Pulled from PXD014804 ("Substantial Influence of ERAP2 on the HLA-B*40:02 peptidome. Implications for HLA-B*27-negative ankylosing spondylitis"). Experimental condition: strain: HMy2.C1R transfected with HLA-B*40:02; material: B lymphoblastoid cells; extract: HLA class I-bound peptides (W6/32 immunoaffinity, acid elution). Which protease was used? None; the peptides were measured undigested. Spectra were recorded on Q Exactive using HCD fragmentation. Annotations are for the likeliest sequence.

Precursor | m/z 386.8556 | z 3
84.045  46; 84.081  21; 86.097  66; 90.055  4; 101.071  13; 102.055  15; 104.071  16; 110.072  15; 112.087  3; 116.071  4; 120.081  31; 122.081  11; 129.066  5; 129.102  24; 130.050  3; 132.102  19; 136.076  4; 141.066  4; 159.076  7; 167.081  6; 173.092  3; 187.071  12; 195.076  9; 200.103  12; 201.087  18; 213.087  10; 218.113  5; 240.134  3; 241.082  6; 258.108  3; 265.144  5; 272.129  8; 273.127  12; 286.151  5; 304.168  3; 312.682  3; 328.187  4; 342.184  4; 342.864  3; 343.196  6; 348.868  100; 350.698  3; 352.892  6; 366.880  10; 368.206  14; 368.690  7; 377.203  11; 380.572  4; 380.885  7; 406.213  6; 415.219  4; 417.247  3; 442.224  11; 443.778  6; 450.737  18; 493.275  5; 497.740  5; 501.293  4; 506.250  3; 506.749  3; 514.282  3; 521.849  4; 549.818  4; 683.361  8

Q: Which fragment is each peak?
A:
m/z 90.055: y1 +A
m/z 218.113: y2 +Q
m/z 312.682: y5²⁺ +RIH
m/z 377.203: y6²⁺ +E
m/z 450.737: y7²⁺ +F
m/z 200.103: y2-H2O
m/z 201.087: y2-NH3
m/z 304.168: y5-NH3²⁺
m/z 368.690: y6-NH3²⁺
m/z 442.224: y7-NH3²⁺
m/z 506.250: y8-H2O²⁺
m/z 506.749: y8-NH3²⁺
m/z 241.082: b2-H2O
m/z 102.055: a1
m/z 84.045: imm. E-H2O
m/z 86.097: imm. L/I
m/z 101.071: imm. Q
m/z 110.072: imm. H
m/z 112.087: imm. R-NH3
m/z 120.081: imm. F

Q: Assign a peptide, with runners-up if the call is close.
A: EEFERIHQA
Confidence: 99%
Next best: n/a

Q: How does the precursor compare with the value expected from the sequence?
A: Expected m/z 386.8561; deviation -1.3 ppm.

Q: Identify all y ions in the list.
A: y1, y2, y5, y6 and y7.